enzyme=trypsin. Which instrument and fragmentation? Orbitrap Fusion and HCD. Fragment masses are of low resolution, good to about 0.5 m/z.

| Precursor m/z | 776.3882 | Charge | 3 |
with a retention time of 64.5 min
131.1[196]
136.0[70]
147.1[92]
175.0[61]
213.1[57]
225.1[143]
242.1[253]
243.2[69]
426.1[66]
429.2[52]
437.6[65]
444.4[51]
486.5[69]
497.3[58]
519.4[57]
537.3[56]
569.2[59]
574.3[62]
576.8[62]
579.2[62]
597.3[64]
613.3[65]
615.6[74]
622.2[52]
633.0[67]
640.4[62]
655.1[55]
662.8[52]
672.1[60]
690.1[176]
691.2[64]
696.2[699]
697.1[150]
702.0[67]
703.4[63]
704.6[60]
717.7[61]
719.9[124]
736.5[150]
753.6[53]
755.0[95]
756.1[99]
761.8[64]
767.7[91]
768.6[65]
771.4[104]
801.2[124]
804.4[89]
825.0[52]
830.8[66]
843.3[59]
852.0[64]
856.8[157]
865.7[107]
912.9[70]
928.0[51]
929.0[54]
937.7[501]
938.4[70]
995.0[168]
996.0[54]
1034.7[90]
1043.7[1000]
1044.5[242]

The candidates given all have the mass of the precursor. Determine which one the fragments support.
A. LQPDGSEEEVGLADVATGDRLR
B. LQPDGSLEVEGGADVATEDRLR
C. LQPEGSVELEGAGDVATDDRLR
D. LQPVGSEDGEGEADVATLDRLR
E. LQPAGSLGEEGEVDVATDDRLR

A. Matched b and y ions: 14 for A, 8 for B, 5 for C, 6 for D and 6 for E.

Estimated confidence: 99%
Peak assignments: 175.0 -> y1; 672.1 -> y13^2+; 736.5 -> y14^2+; 801.2 -> y15^2+; 865.7 -> y16^2+; 937.7 -> y18^2+; 995.0 -> y19^2+; 1043.7 -> y20^2+; 696.2 -> y20^3+; 242.1 -> b2; 771.4 -> y7-NH3; 1034.7 -> y20-H2O^2+; 225.1 -> b2-NH3